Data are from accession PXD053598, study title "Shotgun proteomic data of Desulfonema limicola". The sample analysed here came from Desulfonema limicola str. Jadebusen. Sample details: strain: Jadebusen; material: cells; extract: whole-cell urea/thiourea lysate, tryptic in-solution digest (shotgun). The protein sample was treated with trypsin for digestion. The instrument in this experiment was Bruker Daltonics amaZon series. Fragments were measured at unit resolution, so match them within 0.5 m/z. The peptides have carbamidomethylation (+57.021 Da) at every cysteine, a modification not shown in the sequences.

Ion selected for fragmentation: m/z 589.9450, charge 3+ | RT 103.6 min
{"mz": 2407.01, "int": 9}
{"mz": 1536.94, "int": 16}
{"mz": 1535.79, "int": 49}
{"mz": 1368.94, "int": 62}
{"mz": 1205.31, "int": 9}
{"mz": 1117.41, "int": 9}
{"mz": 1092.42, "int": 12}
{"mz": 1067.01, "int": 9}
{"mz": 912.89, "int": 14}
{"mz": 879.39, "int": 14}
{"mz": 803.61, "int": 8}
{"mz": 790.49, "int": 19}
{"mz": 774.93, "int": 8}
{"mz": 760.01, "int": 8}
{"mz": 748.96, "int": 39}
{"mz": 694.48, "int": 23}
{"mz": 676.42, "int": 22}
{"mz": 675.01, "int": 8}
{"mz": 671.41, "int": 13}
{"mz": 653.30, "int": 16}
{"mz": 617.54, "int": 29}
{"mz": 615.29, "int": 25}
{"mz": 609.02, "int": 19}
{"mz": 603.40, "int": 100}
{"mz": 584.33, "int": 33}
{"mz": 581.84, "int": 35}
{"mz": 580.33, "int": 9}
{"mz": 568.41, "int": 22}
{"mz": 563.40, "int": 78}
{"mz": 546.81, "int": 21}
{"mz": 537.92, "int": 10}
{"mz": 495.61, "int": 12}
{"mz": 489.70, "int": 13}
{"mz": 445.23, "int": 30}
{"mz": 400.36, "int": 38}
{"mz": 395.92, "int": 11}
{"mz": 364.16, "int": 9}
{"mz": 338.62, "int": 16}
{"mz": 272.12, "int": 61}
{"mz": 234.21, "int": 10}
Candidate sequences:
#1 TMMVACGGAVNIYQPR: very strong
Mods: only the fixed ones
Calculated mass: 1766.8266 Da
Precursor error: -7.6 ppm
Share of listed intensity explained: 68%
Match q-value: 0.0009
Observed mass: 1766.813 Da
Residues whose order the peaks leave open: T1-M2, A5-A9, P15-R16
What each peak is:
mz,ion
272.12,y(2) +PR
400.36,y(3) +Q
563.40,y(4) +Y
676.42,y(5) +I
790.49,y(6) +N
653.30,y(12)++
1535.79,y(14) +MV
364.16,b(3) +TMM
879.39,b(9)
489.70,b(10)++ +V
1092.42,b(11) +N
546.81,b(11)++
603.40,b(12)++ +I
748.96,b(14)++ +YQ
609.02,y(11)-H2O++
445.23,b(4)-H2O
338.62,y(5)++ or b(6)-H2O++
395.92,y(6)++ or b(8)-H2O++
537.92,y(10)++ or b(11)-H2O++
694.48,b(6) or y(13)-NH3++
584.33,precursor-H2O+++
1536.94,y(14) M+1